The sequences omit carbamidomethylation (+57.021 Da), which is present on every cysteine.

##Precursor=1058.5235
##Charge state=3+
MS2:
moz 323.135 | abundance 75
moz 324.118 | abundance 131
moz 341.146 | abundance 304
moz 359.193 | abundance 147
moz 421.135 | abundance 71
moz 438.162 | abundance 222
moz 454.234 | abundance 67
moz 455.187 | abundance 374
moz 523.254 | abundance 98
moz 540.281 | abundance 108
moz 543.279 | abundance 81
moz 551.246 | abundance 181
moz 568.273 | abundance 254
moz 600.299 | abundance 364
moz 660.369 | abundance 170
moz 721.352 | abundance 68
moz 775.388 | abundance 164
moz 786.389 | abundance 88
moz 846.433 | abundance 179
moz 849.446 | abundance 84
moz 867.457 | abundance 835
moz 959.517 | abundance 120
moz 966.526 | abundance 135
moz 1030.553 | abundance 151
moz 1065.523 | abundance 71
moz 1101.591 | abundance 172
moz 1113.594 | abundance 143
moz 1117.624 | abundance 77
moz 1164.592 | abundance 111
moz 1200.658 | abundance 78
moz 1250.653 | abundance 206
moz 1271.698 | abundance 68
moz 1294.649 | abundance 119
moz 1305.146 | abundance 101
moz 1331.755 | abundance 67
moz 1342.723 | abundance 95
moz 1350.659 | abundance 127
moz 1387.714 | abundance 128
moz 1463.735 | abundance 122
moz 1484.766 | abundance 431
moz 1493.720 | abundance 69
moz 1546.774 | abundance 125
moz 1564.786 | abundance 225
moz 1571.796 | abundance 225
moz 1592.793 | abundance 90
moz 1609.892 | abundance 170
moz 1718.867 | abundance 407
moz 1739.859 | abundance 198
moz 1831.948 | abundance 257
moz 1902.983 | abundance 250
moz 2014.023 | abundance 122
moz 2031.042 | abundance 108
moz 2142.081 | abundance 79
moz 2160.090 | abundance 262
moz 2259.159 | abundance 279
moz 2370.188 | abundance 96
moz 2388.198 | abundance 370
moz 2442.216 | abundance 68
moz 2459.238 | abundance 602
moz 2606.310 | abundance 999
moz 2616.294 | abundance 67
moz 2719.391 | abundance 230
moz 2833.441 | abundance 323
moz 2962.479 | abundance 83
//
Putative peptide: NPENIFAEVEQAIFSPHHFVPGIGPSPDK
Probability correct: 0.99
Also possible: -
Modifications: none | Precursor mass error: -4.1 ppm | Taxon: Streptomyces rimosus | Measured neutral mass: 3172.549 Da | Residues the ladder does not order: N1-P2, P21-I23, P25-S26, P27-K29
Labelled peaks:
m/z 2606.310: y24
m/z 867.457: y9
m/z 2459.238: y23
m/z 1484.766: y14
m/z 1718.867: y16
m/z 455.187: b4
m/z 2388.198: y22
m/z 600.299: y6
m/z 2833.441: y26
m/z 341.146: b3
m/z 2259.159: y21
m/z 2160.090: y20
m/z 1831.948: y17
m/z 568.273: b5
m/z 1902.983: y18
m/z 2719.391: y25
m/z 1571.796: y15
m/z 438.162: b4-NH3
m/z 1250.653: y12
m/z 551.246: b5-NH3
m/z 359.193: y3
m/z 1113.594: y11
m/z 966.526: y10
m/z 324.118: b3-NH3
m/z 1387.714: y13
m/z 2014.023: y19-NH3
m/z 1294.649: y24-H2O 2+
m/z 540.281: a5
m/z 2031.042: y19
m/z 2370.188: y22-H2O
m/z 849.446: y9-H2O
m/z 2962.479: y27
m/z 543.279: y5
m/z 2142.081: y20-H2O
m/z 323.135: b3-H2O
m/z 2442.216: y23-NH3

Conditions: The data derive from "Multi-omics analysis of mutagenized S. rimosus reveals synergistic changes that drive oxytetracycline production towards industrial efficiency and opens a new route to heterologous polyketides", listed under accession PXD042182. Species: Streptomyces rimosus subsp. rimosus. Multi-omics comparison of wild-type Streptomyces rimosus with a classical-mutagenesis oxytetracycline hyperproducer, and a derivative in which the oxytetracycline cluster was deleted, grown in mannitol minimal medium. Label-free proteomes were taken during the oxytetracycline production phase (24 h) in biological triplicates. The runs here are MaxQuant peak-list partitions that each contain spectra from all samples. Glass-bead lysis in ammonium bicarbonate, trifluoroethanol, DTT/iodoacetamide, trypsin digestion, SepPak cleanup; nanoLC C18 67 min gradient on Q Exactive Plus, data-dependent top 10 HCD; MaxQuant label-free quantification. Enzymatic digestion was performed using trypsin. Processing: isotope clusters collapsed and converted to charge 1; other peaks left as measured.